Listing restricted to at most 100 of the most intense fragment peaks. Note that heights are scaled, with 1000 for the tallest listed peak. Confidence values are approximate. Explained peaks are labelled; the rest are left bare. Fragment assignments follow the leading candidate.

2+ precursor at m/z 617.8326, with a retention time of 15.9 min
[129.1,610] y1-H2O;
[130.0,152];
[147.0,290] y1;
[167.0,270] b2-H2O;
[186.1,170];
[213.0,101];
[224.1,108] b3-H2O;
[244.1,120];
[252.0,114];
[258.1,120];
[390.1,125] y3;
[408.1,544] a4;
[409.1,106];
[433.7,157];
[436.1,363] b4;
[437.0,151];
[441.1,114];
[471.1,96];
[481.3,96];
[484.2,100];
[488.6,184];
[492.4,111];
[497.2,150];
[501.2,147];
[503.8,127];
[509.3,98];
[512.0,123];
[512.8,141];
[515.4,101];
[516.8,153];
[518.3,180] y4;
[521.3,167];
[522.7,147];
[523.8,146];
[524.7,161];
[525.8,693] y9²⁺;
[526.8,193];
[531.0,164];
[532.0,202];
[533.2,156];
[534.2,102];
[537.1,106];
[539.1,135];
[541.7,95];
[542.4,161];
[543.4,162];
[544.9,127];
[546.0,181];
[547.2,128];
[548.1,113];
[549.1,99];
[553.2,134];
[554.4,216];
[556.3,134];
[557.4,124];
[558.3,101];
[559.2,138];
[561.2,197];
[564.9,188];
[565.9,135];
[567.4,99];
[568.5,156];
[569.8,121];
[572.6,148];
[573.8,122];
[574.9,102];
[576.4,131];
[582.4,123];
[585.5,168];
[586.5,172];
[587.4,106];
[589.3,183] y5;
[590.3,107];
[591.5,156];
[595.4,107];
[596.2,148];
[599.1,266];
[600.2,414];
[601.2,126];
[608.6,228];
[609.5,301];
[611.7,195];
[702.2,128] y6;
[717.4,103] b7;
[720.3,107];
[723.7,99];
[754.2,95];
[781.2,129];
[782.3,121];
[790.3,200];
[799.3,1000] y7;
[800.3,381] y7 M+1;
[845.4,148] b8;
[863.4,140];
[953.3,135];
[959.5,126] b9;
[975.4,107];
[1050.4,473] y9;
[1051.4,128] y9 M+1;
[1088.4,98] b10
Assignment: IAGH[+57.0215]PLAQNEK
How sure: fairly high
Mods: carbamidomethylation on H4
Elemental formula: C53H87N17O17
Monoisotopic mass: 1233.6466 Da
Precursor mass error: +3.3 ppm
Intensity explained: 34%
Bond coverage: 8 of 10
Protein match: Sorting nexin-3 (A0A913XVQ6)
Location: 133-143
Measured neutral mass: 1233.651 Da
Order not shown by the fragments: I1-A2, G3-H4

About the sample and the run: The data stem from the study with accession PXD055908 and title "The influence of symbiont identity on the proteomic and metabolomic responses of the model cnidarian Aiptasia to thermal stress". The sample originates from Exaiptasia diaphana. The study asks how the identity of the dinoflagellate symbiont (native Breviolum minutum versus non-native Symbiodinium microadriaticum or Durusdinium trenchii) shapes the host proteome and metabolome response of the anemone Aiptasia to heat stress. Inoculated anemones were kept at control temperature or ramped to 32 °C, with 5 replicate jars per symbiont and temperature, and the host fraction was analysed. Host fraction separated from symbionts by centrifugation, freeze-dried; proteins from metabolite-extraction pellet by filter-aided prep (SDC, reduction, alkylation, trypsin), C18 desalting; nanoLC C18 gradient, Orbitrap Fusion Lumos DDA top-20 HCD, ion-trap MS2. Proteins were proteolysed with trypsin. Mass spectrometer: Orbitrap Fusion Lumos. Fragmentation method: HCD. Fragments were measured at unit resolution, so match them within 0.5 m/z.